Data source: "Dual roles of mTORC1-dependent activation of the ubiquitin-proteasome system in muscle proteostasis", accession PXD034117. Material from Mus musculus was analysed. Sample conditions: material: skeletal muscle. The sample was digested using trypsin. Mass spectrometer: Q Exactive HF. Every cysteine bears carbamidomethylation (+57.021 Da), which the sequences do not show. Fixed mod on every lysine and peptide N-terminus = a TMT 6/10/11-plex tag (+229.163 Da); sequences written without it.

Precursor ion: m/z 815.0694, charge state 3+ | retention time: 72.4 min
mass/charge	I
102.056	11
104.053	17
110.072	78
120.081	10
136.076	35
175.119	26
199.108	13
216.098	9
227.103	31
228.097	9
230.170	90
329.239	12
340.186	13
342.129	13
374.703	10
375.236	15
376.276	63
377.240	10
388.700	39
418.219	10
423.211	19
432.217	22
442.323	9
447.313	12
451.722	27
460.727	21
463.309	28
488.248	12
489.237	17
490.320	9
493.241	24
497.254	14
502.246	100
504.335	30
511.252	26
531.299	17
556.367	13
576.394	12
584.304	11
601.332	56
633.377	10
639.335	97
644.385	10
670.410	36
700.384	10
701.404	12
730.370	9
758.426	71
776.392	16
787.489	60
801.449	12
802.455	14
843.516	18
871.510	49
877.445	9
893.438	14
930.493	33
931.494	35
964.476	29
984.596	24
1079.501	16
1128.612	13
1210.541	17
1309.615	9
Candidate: FFDHSGTLVMDAYEPEISR [0.99]
PTMs: only the fixed ones; Chemical formula: C107[13C]4H164N25[15N]O34S; Calculated mass: 2442.1729 Da; Precursor error: +5.5 ppm; Bonds covered: 15 of 18; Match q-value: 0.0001; Protein match: Signal peptidase complex subunit 2 (Spcs2, Q9CYN2); Position in protein: 196-214; Taxon: Mus musculus; Order not shown by the fragments: F2-D3, P15-E16, I17-S18
Labelled peaks:
175.119,y1
375.236,y3
601.332,y5
730.370,y6
893.438,y7
964.476,y8
1079.501,y9
1210.541,y10
1309.615,y11
377.240,b1
639.335,b3
776.392,b4
388.700,b4 2+
432.217,b5 2+
460.727,b6 2+
511.252,b7 2+
584.304,y5-NH3
423.211,b5-H2O 2+
451.722,b6-H2O 2+
502.246,b7-H2O 2+
199.108,int. EP-CO
227.103,int. EP
340.186,int. PEI
102.056,immonium E
104.053,immonium M
110.072,immonium H
120.081,immonium F
136.076,immonium Y
230.170,intact tag